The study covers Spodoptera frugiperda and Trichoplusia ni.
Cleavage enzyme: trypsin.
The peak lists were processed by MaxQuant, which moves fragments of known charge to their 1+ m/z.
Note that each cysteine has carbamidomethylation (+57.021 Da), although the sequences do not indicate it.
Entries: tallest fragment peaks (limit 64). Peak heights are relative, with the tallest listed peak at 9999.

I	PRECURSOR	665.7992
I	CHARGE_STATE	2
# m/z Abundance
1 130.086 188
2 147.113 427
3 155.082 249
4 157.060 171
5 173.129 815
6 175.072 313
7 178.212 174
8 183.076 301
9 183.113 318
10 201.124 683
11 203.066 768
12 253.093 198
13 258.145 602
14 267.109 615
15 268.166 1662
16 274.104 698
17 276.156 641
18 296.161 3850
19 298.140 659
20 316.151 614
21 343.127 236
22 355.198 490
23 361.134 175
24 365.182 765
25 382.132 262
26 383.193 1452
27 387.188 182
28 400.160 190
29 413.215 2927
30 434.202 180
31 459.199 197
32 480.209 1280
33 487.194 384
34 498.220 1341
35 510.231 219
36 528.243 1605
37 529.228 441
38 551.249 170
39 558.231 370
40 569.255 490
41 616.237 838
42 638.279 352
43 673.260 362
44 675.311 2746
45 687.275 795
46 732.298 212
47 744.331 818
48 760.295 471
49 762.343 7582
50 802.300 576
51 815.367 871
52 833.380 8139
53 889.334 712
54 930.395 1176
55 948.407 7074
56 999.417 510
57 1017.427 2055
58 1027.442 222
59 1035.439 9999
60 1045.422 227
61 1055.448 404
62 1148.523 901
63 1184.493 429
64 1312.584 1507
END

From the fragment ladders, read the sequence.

The precursor at m/z 665.7992, charge 2+, has a neutral mass of 1329.584 Da.

Beginning at water plus a proton (19.018), read the y ions from the C-terminus:
y1 147.113: +128.095 = K
y2 276.156: +129.043 = E
y3 413.215: +137.059 = H
y4 528.243: +115.028 = D
y5 675.311: +147.068 = F
y6 762.343: +87.032 = S
y7 833.380: +71.037 = A
y8 948.407: +115.027 = D
y9 1035.439: +87.032 = S
y10 1148.523: +113.084 = L/I
Subtract the last y ion from the whole peptide (MH+): 182.07 = unidentified residues

In the b series, reading runs from the N-terminus and begins at a proton (1.007):
b 183.076: +182.069 = unidentified residues
b 296.161: +113.085 = L/I
b 383.193: +87.032 = S
b 498.220: +115.027 = D
b 569.255: +71.035 = A
b 1055.448: +486.193 = unidentified residues
b 1184.493: +129.045 = E
Last b ion to whole peptide (MH+, less water): 128.09 = K

That gives [gap 182.069]LSDASFDHEK; these steps do not settle the rest. L is written for L/I.

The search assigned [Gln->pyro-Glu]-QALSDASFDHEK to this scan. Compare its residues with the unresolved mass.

182.069: [Gln->pyro-Glu]-QA, 182.069 by calculation
Calculated mass 1329.584 Da; observed 1329.584 Da.

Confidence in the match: 99%
Ion assignments: 130.086 is y1-NH3; 147.113 is y1; 155.082 is a2; 173.129 is int LS-CO; 175.072 is int SD-CO; 183.076 is b2; 183.113 is int LS-H2O; 201.124 is int LS; 203.066 is int SD; 253.093 is int DH; 258.145 is y2-H2O; 267.109 is int HE; 268.166 is a3; 274.104 is int SDA; 276.156 is y2; 296.161 is b3; 298.140 is int LSD-H2O; 316.151 is int LSD; 355.198 is a4; 361.134 is int SDAS; 365.182 is b4-H2O; 383.193 is b4; 387.188 is int ALSD; 400.160 is int FDH; 413.215 is y3; 480.209 is b5-H2O; 487.194 is int SFDH; 498.220 is b5; 510.231 is y4-H2O; 528.243 is y4; 551.249 is b6-H2O; 569.255 is b6; 638.279 is b7-H2O; 675.311 is y5; 744.331 is y6-H2O; 762.343 is y6; 815.367 is y7-H2O; 833.380 is y7; 930.395 is y8-H2O; 948.407 is y8; 1017.427 is y9-H2O; 1035.439 is y9; 1055.448 is b10; 1148.523 is y10; 1184.493 is b11